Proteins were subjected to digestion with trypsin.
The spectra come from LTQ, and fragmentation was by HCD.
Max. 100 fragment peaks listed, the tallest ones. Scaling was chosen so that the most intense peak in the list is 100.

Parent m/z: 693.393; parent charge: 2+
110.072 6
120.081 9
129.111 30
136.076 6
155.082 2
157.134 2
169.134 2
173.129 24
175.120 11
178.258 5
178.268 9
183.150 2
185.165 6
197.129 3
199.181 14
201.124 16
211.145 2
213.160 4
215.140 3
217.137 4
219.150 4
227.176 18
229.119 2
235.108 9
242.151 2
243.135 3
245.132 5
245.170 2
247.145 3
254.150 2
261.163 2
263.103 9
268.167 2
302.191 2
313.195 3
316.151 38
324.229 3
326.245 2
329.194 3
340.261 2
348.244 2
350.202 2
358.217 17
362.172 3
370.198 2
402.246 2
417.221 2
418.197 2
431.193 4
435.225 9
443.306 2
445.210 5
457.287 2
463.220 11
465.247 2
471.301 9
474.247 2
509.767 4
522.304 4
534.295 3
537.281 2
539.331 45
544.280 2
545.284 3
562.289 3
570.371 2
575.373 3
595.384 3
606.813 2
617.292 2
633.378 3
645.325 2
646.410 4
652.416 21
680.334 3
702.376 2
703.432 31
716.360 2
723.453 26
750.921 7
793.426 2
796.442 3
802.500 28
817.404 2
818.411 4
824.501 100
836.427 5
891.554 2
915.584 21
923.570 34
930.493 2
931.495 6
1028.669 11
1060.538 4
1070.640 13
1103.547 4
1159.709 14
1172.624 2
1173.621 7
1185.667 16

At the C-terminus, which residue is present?
That is arginine (R).

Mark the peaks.
120.081: imm F
155.082: int. GP
173.129: a2
175.120: y1
183.150: int. IP-CO
201.124: b2
211.145: int. IP
219.150: int. FV-CO
229.119: int. LD
235.108: int. DF-CO
247.145: int. FV
263.103: int. DF
268.167: int. PLG
316.151: b3
324.229: int. IPL
329.194: y3
362.172: int. DFV
435.225: a4
445.210: b4-H2O
463.220: b4
522.304: y5-NH3
534.295: a5
539.331: y5
544.280: b5-H2O
562.289: b5
645.325: b6-H2O
652.416: y6
716.360: b7-H2O
723.453: y7
824.501: y8
923.570: y9
1070.640: y10
1185.667: y11

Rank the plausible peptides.
SLDFVTAIPLGPR
Confidence in the match: secure

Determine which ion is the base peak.
The ion at m/z 824.501 is y8, corresponding to the last 8 residues (TAIPLGPR), charge 1+.

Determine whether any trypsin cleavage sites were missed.
Zero missed sites.